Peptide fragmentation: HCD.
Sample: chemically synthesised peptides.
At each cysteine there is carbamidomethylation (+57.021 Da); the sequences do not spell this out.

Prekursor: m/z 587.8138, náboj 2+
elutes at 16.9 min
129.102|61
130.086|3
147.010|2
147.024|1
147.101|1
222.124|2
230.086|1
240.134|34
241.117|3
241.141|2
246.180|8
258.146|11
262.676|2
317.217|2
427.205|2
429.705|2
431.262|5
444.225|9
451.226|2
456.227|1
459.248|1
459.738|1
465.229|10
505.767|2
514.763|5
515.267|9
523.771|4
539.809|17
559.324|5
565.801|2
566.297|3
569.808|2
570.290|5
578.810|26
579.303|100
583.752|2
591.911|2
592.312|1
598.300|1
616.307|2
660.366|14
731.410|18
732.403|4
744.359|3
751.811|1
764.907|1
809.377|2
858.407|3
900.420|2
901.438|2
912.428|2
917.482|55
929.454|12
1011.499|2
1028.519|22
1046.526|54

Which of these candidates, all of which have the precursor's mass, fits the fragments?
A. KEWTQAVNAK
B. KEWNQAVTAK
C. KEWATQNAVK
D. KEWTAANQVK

Best fit: C
Series b and y, matched ions: 11 for A, 9 for B, 21 for C and 14 for D.

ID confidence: 99%
Labelled peaks:
ion	m/z
y2 +VK	246.180
y3 +A	317.217
y4 +N	431.262
y5 +Q	559.324
y6 +T	660.366
y7 +A	731.410
y8 +W	917.482
y8^2	459.248
y9 +E	1046.526
y9^2	523.771
b2 +KE	258.146
b3 +W	444.225
b4 +A	515.267
b5 +T	616.307
b6 +Q	744.359
b7 +N	858.407
b7^2	429.705
b8 +A	929.454
b8^2	465.229
b9 +V	1028.519
b9^2	514.763
y1-H2O	129.102
y1-NH3	130.086
b2-H2O	240.134
b2-NH3	241.117
b3-NH3	427.205
b5-H2O	598.300
b8-NH3	912.428
b8-H2O^2	456.227
b9-NH3	1011.499
prec-H2O^2	578.810
prec-NH3^2	579.303
b2-H2O isotope	241.141